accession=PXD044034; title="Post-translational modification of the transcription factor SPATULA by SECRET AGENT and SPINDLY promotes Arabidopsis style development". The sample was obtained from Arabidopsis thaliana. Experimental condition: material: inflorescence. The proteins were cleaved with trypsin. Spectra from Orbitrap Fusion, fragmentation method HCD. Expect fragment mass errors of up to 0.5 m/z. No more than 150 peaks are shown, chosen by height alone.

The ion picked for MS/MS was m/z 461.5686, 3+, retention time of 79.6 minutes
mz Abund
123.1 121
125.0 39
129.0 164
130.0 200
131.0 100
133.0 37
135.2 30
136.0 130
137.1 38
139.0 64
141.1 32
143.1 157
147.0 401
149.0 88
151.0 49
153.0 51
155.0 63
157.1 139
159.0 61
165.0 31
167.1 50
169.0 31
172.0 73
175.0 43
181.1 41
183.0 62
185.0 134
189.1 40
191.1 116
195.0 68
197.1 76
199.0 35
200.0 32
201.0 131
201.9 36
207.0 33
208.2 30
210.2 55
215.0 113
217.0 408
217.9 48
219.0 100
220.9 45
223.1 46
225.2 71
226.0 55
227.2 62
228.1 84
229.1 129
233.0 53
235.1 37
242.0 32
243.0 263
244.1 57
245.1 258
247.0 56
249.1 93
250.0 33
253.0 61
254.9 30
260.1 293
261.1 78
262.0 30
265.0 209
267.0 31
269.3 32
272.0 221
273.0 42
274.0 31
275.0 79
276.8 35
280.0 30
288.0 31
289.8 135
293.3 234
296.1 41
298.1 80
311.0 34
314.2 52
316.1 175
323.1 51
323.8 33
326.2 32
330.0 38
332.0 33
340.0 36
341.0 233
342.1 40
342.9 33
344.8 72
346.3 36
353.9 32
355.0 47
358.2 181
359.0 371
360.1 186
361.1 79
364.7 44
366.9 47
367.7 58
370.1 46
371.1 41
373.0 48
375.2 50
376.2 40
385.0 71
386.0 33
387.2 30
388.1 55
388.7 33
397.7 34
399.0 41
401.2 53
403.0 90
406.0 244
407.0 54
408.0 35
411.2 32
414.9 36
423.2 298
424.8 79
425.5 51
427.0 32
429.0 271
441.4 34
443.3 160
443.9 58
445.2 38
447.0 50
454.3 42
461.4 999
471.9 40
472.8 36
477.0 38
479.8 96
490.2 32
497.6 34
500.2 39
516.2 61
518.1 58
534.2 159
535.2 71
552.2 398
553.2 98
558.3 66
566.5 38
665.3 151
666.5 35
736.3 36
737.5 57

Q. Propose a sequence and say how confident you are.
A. {"ASMLDEAIEYLK": "very high, 99%"}

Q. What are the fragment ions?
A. 147.0 = y1, 260.1 = y2, 423.2 = y3, 552.2 = y4, 665.3 = y5, 736.3 = y6, 159.0 = b2, 518.1 = b5, 141.1 = b2-H2O, 272.0 = b3-H2O, 136.0 = imm. Y, 553.2 = y4 isotope, 666.5 = y5 isotope